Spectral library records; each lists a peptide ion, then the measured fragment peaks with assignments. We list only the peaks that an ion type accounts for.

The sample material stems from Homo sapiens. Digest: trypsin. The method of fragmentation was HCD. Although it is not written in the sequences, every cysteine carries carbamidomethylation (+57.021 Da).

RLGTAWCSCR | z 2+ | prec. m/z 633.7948
112.087 <10> = R-NH3 immonium
133.043 <13> = C(cam) immonium
157.109 <11> = y1-H2O
158.092 <9> = y1-NH3
159.092 <8> = W immonium
175.119 <25> = y1
248.070 <6> = internal CS
253.165 <5> = b2-NH3
318.123 <13> = y2-NH3
405.156 <7> = y3-NH3
499.297 <11> = b5
565.188 <7> = y4-NH3
582.212 <5> = y4
624.791 <11> = precursor-H2O++
625.281 <100> = precursor-NH3++
657.384 <9> = a6
685.380 <15> = b6
768.294 <7> = y5
817.411 <6> = a7
839.328 <8> = y6
845.407 <14> = b7
904.446 <8> = a8
932.440 <9> = b8
940.372 <4> = y7
997.395 <27> = y8
1064.476 <9> = a9
1092.472 <6> = b9
1093.459 <6> = y9-NH3
1110.481 <31> = y9
Posterior probability: 99%

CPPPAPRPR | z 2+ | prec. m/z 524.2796
133.043 <49> = a1
157.108 <5> = y1-H2O
175.119 <10> = y1
230.095 <40> = a2
258.090 <12> = b2
272.172 <7> = y2
337.132 <5> = b3-H2O
347.211 <20> = y6++
355.144 <24> = b3
387.225 <19> = y7-NH3++
395.737 <91> = y7++
435.752 <7> = y8-NH3++
444.263 <36> = y8++
508.297 <5> = y4-NH3
515.766 <25> = precursor-NH3++
596.366 <5> = y5
676.389 <16> = y6-NH3
693.415 <51> = y6
773.442 <32> = y7-NH3
776.382 <9> = b7
790.468 <100> = y7
Posterior probability: 99%

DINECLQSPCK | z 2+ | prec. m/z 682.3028
129.102 <5> = y1-H2O
130.087 <4> = y1-NH3
133.043 <12> = C(cam) immonium
147.113 <9> = y1
201.123 <100> = a2
216.098 <10> = internal QS
226.083 <9> = internal NE-H2O
229.118 <19> = b2
230.096 <5> = internal PC-CO
244.093 <14> = internal NE
258.091 <13> = internal PC
274.122 <5> = internal CL
307.143 <18> = y2
343.162 <8> = b3
386.186 <5> = y3-H2O
402.179 <5> = internal CLQ
404.124 <10> = internal NEC
404.194 <52> = y3
472.202 <7> = b4
491.229 <38> = y4
601.275 <6> = y5-H2O
602.258 <13> = y5-NH3
619.289 <13> = y5
732.374 <15> = y6
892.401 <28> = y7
1003.436 <4> = y8-H2O
1021.442 <12> = y8
1135.489 <16> = y9
Posterior probability: 99%